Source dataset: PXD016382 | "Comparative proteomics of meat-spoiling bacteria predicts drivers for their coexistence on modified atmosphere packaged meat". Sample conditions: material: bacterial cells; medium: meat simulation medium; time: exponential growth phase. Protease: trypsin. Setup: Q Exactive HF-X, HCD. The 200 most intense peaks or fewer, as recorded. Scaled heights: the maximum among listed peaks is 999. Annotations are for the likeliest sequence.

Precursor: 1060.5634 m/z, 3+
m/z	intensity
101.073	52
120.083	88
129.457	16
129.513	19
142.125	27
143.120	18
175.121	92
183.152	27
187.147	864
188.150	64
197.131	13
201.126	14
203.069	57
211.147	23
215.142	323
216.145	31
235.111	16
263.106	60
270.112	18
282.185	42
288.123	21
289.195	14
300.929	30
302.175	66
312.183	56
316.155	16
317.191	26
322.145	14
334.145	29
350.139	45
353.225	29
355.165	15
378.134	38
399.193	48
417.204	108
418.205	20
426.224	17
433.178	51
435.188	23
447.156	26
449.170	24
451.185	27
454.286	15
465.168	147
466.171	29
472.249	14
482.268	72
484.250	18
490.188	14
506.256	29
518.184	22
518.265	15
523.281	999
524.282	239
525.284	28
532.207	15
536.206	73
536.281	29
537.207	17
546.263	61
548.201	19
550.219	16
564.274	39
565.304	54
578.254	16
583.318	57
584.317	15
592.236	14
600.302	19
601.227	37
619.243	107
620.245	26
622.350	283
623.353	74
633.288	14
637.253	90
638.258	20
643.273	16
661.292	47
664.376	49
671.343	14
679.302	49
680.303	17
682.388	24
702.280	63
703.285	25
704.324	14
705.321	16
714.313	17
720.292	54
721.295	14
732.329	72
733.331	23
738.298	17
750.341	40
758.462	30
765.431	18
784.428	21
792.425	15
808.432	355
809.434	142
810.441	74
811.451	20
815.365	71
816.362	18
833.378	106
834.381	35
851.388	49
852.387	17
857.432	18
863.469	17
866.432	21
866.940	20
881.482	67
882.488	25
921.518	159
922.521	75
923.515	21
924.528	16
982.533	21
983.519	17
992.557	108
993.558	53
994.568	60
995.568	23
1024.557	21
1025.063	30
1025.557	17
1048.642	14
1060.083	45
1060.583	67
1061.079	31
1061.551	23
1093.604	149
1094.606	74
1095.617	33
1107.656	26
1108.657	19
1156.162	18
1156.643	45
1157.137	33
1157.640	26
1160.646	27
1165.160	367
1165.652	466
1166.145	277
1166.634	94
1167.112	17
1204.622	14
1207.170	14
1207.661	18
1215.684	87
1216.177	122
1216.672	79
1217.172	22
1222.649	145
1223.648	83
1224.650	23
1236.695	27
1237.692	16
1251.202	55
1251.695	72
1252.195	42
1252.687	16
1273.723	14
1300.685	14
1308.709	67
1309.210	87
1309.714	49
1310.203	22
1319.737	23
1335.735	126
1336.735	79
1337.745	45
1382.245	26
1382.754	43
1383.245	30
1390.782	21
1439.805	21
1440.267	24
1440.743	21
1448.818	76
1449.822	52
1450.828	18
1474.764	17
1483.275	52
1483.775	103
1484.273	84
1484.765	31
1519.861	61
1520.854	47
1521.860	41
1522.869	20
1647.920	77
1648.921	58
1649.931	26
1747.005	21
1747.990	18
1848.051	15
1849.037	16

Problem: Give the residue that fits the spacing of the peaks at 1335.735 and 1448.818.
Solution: Between the peaks lies a gap of 113.083, matching leucine or isoleucine (L/I), for which the residue mass is 113.084.

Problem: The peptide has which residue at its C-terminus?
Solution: It is arginine (R).

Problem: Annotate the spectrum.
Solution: 101.073 [Imm-Q], 120.083 [Imm-F], 175.121 [y1], 183.152 [internal PI-CO], 187.147 [a2], 188.150 [a2 isotope], 197.131 [b2-H2O], 201.126 [internal IS], 203.069 [internal SD], 211.147 [internal PI], 215.142 [b2], 216.145 [b2 isotope], 235.111 [internal DF-CO], 263.106 [internal DF], 270.112 [internal DAT-H2O], 282.185 [internal PIA], 288.123 [internal DAT], 302.175 [b3], 312.183 [y2], 316.155 [internal ISD], 334.145 [internal FDA], 350.139 [internal SDF], 353.225 [internal PIAA], 378.134 [internal DFD], 399.193 [b4-H2O], 417.204 [b4], 418.205 [b4 isotope], 426.224 [y3], 449.170 [internal DFDA], 465.168 [internal SDFD], 466.171 [internal SDFD isotope], 482.268 [internal PIAAE], 506.256 [y4-NH3], 523.281 [y4], 524.282 [y4 isotope], 525.284 [y4 2nd isotope], 536.281 [a5], 546.263 [b5-H2O], 564.274 [b5], 583.318 [internal PIAAET], 584.317 [internal PIAAET isotope], 622.350 [y5], 623.353 [y5 isotope], 661.292 [b6-H2O], 679.302 [b6], 680.303 [b6 isotope], 732.329 [b7-H2O], 733.331 [b7-H2O isotope], 750.341 [b7], 808.432 [y6], 809.434 [y6 isotope], 810.441 [y6 2nd isotope], 811.451 [y6 3rd isotope], 833.378 [b8-H2O], 834.381 [b8-H2O isotope], 851.388 [b8], 852.387 [b8 isotope], 921.518 [y7], 922.521 [y7 isotope], 992.557 [y8], 993.558 [y8 isotope], 994.568 [y8 2nd isotope], 995.568 [y8 3rd isotope], 1024.557 [y18++], 1025.063 [y18++ isotope], 1025.557 [y18++ 2nd isotope], 1093.604 [y9], 1094.606 [y9 isotope], 1095.617 [y9 2nd isotope], 1156.643 [y21-NH3++], 1157.137 [y21-NH3++ isotope], 1157.640 [y21-NH3++ 2nd isotope], 1165.160 [y21++], 1165.652 [y21++ isotope], 1166.145 [y21++ 2nd isotope], 1207.170 [y22-NH3++], 1207.661 [y22-NH3++ isotope], 1215.684 [y22++], 1216.177 [y22++ isotope], 1216.672 [y22++ 2nd isotope], 1217.172 [y22++ 3rd isotope], 1222.649 [y10], 1223.648 [y10 isotope], 1224.650 [y10 2nd isotope], 1251.202 [y23++], 1251.695 [y23++ isotope], 1252.195 [y23++ 2nd isotope], 1252.687 [y23++ 3rd isotope], 1308.709 [y24++], 1309.210 [y24++ isotope], 1309.714 [y24++ 2nd isotope], 1335.735 [y11], 1336.735 [y11 isotope], 1337.745 [y11 2nd isotope], 1382.245 [y25++], 1382.754 [y25++ isotope], 1383.245 [y25++ 2nd isotope], 1448.818 [y12], 1449.822 [y12 isotope], 1450.828 [y12 2nd isotope], 1474.764 [y27-NH3++], 1483.275 [y27++], 1483.775 [y27++ isotope], 1484.273 [y27++ 2nd isotope], 1484.765 [y27++ 3rd isotope], 1519.861 [y13], 1520.854 [y13 isotope], 1521.860 [y13 2nd isotope], 1522.869 [y13 3rd isotope], 1647.920 [y14], 1648.921 [y14 isotope], 1649.931 [y14 2nd isotope], 1848.051 [y16]

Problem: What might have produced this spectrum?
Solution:
1. TISDFDATPIAAETVQALLETAIWVPNHR	0.99

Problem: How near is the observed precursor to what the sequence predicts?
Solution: A theoretical m/z of 1060.5506 puts the error at +12.1 ppm.

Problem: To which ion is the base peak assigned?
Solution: The ion y4 gives the peak at m/z 523.281; it corresponds to the last 4 residues (PNHR), charge 1+.